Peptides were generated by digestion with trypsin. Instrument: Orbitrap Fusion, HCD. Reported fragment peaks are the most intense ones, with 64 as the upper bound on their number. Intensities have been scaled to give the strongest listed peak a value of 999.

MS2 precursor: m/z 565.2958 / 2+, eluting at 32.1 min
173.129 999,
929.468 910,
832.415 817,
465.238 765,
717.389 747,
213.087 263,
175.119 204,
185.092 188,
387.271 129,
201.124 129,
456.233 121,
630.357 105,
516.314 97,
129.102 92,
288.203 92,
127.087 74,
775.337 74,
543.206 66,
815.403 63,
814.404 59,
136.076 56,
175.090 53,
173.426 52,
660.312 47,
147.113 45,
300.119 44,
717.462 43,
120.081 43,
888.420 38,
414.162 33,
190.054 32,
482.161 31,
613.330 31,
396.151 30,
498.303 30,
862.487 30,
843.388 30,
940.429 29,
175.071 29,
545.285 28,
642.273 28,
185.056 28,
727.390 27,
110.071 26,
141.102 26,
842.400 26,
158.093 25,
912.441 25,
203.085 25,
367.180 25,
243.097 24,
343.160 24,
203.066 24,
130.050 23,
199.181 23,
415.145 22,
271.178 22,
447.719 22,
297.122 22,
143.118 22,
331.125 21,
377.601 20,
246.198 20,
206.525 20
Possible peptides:
1. SLPDSNEVLR	99%
Modified residues: none; Chemical formula: C47H80N14O18; Theoretical neutral mass: 1128.5775 Da; Share of listed intensity explained: 83%; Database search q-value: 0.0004; Observed mass: 1128.577 Da; Residues whose order the peaks leave open: S1-L2
Fragment ions: 158.093: y1-NH3, 173.129: a2, 175.071: DS-CO internal, 175.119: y1, 185.056: DS-H2O internal, 185.092: PD-CO internal, 201.124: b2, 203.066: DS internal, 213.087: PD internal, 271.178: y2-NH3, 288.203: y2, 300.119: PDS internal, 331.125: SNE internal, 343.160: NEV internal, 387.271: y3, 414.162: PDSN internal, 456.233: y8-H2O++, 465.238: y8++, 498.303: y4-H2O, 516.314: y4, 543.206: PDSNE internal, 613.330: y5-NH3, 630.357: y5, 642.273: PDSNEV internal, 717.389: y6, 814.404: y7-H2O, 832.415: y7, 912.441: y8-NH3, 929.468: y8